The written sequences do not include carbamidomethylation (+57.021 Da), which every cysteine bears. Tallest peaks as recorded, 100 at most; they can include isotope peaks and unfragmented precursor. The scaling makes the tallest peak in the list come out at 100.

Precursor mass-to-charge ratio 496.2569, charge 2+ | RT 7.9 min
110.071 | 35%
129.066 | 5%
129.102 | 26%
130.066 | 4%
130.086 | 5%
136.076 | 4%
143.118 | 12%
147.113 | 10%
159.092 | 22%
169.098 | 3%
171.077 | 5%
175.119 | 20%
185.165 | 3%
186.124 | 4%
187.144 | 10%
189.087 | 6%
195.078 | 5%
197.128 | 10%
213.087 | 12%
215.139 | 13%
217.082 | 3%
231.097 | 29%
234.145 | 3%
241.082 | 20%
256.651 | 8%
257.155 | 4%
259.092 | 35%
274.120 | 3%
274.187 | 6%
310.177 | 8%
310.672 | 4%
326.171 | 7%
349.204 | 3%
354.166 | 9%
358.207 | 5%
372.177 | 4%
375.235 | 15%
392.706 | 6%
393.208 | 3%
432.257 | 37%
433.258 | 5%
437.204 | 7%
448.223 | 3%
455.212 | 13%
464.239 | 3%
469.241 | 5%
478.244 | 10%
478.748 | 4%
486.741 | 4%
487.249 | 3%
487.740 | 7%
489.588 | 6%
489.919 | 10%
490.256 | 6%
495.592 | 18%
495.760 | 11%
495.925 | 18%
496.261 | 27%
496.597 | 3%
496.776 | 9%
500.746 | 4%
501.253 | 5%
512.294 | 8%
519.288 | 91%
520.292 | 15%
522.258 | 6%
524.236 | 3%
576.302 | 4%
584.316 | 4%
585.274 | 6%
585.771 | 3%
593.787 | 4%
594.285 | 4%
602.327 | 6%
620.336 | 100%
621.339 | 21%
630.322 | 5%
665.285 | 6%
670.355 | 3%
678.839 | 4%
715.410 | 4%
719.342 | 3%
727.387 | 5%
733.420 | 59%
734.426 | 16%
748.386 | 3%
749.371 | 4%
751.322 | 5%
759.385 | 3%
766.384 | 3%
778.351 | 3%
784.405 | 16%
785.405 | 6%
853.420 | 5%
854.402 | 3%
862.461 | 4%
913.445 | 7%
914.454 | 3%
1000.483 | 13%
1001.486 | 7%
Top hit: EELTSGTVR [very high, 99%]
Modifications: none; Monoisotopic mass: 990.4982 Da; Error: +1.1 ppm; Backbone bonds with an ion: 8 of 8
Explained peaks:
175.119	y1
274.187	y2
375.235	y3
432.257	y4
519.288	y5
620.336	y6
310.672	y6(2+)
733.420	y7
862.461	y8
259.092	b2
372.177	b3
358.207	y3-NH3
602.327	y6-H2O
715.410	y7-H2O
241.082	b2-H2O
354.166	b3-H2O
455.212	b4-H2O
231.097	a2
487.740	prec-NH3(2+)
171.077	int. TS-H2O
187.144	int. LT-CO
189.087	int. TS
197.128	int. LT-H2O
215.139	int. LT
433.258	y4 13C
520.292	y5 13C
621.339	y6 13C
734.426	y7 13C

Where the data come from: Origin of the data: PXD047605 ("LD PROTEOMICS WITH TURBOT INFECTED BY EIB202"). Source organism: Scophthalmus maximus. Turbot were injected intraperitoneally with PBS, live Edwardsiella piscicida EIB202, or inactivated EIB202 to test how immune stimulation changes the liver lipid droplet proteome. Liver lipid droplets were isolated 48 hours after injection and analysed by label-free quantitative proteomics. The sample: material: liver lipid droplets; time: 48 hours post-injection; treatment: PBS injection (control). The digestion used trypsin. Instrument: Q Exactive HF, HCD.